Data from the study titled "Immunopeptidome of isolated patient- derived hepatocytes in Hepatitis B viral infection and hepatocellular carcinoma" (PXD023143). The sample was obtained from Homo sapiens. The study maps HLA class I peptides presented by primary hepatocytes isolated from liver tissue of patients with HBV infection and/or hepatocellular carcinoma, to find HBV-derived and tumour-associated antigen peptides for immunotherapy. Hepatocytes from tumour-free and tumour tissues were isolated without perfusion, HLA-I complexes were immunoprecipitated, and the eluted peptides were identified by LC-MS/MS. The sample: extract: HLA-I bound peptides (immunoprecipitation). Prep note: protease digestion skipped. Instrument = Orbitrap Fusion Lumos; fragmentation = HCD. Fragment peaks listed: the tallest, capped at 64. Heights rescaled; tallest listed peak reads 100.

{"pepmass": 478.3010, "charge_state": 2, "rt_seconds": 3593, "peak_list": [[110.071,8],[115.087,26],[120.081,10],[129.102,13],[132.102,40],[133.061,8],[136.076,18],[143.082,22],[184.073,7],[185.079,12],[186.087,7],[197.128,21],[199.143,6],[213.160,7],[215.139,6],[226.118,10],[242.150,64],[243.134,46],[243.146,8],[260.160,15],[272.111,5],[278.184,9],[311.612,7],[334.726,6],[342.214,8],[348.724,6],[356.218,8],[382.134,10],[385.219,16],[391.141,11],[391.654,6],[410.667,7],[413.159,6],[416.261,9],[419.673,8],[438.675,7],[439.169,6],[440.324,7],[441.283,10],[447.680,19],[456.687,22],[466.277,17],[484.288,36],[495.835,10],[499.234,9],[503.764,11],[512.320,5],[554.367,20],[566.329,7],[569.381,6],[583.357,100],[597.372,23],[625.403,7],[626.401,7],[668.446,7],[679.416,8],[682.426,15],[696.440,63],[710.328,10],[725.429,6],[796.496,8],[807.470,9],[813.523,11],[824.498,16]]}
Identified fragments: 132.102: y1, 260.160: y2, 813.523: y7, 143.082: b2, 385.219: b4, 484.288: b5, 583.357: b6, 696.440: b7, 348.724: b7²⁺, 824.498: b8, 242.150: y2-H2O, 243.134: y2-NH3, 356.218: y3-NH3, 796.496: y7-NH3, 466.277: b5-H2O, 566.329: b6-NH3, 679.416: b7-NH3, 807.470: b8-NH3, 115.087: a2, 668.446: a7, 186.087: internal-AN, 199.143: internal-VV, 213.160: internal-VL, 243.146: internal-NK, 342.214: internal-NKV, 440.324: internal-KVVL, 441.283: internal-NKVV
ID: AANKVVLQL - 0.99
Modifications: none | Precursor error: +1.3 ppm | Bond coverage: 6 of 8 | Taxon: Homo sapiens